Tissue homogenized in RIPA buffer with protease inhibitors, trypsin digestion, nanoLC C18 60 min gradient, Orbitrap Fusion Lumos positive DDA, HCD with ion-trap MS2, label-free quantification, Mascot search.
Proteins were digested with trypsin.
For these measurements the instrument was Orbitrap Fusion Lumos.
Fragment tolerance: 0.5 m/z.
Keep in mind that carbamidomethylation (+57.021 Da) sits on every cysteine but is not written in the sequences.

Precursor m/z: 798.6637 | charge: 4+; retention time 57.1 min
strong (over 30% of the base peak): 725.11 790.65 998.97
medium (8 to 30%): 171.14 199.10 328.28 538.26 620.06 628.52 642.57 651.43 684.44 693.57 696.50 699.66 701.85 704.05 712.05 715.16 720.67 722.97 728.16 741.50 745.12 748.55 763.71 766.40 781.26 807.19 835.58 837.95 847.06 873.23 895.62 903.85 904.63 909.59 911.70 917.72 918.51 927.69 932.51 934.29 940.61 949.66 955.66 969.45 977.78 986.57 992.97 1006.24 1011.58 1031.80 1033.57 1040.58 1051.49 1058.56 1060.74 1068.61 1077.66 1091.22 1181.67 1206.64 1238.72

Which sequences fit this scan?
VVELPKTDEGLGFNIMGGKEQNSPIYISR
Est. probability: 0.99
Runners-up: none

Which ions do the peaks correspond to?
a2 = 171.14 | b2 = 199.10 | b3 = 328.28 | y4 = 538.26 | b12^2 = 620.06 | y5 = 651.43 | b13^2 = 693.57 | y12^2 = 696.50 | y13^2 = 725.11 | b14-H2O^2 = 741.50 | y6 = 748.55 | y14^2 = 790.65 | b15^2 = 807.19 | y7 = 835.58 | y15^2 = 847.06 | y8-NH3 = 932.51 | y8 = 949.66 | y17^2 or b27^3 = 977.78 | y27^3 = 998.97 | y18^2 = 1006.24 | b9 = 1011.58 | a10 = 1040.58 | b10 = 1068.61 | y9 = 1077.66 | y20^2 = 1091.22 | b11 = 1181.67 | y10 = 1206.64 | b12 = 1238.72

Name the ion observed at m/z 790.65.
The signal at m/z 790.65 corresponds to y14^2, namely the last 14 residues (MGGKEQNSPIYISR), charge 2+.